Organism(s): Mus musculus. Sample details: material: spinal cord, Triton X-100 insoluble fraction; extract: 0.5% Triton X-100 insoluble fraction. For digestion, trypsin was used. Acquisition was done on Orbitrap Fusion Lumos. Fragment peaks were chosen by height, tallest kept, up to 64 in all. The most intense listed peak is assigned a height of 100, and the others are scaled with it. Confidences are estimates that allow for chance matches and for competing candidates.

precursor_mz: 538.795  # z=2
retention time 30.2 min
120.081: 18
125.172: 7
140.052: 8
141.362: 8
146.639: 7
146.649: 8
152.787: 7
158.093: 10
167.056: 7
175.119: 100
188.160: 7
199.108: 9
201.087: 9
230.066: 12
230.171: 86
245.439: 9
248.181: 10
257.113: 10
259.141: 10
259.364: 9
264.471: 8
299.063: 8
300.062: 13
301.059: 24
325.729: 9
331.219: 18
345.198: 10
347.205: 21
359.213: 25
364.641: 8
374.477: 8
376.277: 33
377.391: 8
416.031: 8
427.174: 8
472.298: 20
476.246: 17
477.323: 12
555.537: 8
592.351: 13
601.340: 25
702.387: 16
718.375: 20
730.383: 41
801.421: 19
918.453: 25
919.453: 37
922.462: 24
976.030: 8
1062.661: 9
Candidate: (+229.16)-ELEEATR
Probability correct: 0.99
Chemical formula: C42[13C]4H78N11[15N]O17 | Monoisotopic mass: 1075.5712 Da | Intensity explained: 50% | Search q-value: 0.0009 | Protein match: Protein KIBRA (Wwc1, Q5SXA9) | Position in protein: 408-414 | Taxon: Mus musculus | Neutral mass: 1075.575 Da | Order not shown by the fragments: none
Explained peaks:
120.081: 18 none
125.172: 7 none
140.052: 8 none
141.362: 8 none
146.639: 7 none
146.649: 8 none
152.787: 7 none
158.093: 10 y_1-NH3+
167.056: 7 none
175.119: 100 y_1+
188.160: 7 none
199.108: 9 none
201.087: 9 none
230.066: 12 none
230.171: 86 cleaved tag
245.439: 9 none
248.181: 10 none
257.113: 10 none
259.141: 10 y_2-NH3+
259.364: 9 none
264.471: 8 none
299.063: 8 none
300.062: 13 none
301.059: 24 none
325.729: 9 none
331.219: 18 a_1+
345.198: 10 none
347.205: 21 y_3+
359.213: 25 b_1+
364.641: 8 none
374.477: 8 none
376.277: 33 none
377.391: 8 none
416.031: 8 none
427.174: 8 none
472.298: 20 b_2+
476.246: 17 y_4+
477.323: 12 none
555.537: 8 none
592.351: 13 none
601.340: 25 b_3+
702.387: 16 a_4+
718.375: 20 y_6+
730.383: 41 b_4+
801.421: 19 b_5+
918.453: 25 none
919.453: 37 none
922.462: 24 none
976.030: 8 none
1062.661: 9 none